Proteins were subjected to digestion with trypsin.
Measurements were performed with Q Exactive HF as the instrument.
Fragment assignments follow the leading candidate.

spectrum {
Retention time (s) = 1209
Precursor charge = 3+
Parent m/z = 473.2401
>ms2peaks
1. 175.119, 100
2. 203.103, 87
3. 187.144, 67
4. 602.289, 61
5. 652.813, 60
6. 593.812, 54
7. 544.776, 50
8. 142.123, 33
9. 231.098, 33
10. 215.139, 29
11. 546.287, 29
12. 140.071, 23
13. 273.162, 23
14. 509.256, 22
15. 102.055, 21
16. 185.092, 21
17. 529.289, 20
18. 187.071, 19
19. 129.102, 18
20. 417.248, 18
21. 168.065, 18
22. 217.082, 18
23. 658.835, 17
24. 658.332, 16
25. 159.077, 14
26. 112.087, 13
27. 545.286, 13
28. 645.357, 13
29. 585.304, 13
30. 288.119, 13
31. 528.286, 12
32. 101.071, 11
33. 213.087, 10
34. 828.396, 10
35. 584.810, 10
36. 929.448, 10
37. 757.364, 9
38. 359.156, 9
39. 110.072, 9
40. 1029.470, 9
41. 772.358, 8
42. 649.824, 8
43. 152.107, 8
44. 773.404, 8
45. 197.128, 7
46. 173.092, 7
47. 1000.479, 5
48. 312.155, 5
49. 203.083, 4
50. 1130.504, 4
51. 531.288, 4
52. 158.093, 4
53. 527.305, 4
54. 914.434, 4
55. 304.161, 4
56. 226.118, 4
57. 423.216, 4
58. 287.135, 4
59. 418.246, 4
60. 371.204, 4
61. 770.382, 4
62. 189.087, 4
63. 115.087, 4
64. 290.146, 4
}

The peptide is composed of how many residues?
Number of residues: 13.

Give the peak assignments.
y1+ 175.119
y2+ 290.146
y4++ 273.162
y7++ 423.216
y9++ 509.256
y10++ 544.776
y11++ 602.289
y12++ 652.813
b2+ 215.139
y1-NH3+ 158.093
y4-H2O+ 527.305
y4-NH3+ 528.286
y6-NH3+ 757.364
y7-NH3+ 828.396
y8-NH3+ 929.448
y9-NH3+ 1000.479
b2-H2O+ 197.128
b3-H2O+ 312.155
a2+ 187.144
int(DA-CO) 159.077
int(AT) 173.092
int(DA) 187.071
int(TD-CO) 189.087
int(TD) 217.082
int(TAN) 287.135
int(TDA) 288.119
int(TDAA) 359.156
int(DVR) 371.204
imm. R-NH3 112.087

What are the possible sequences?
- ITDAATANDVRDR, near certain
Another precursor seems to contribute: TEEQRQVEIER (3+), giving b2+ 231.098, y2+ 304.161, y3+ 417.248, y4+ 546.287, y5+ 645.357, b6+ 772.358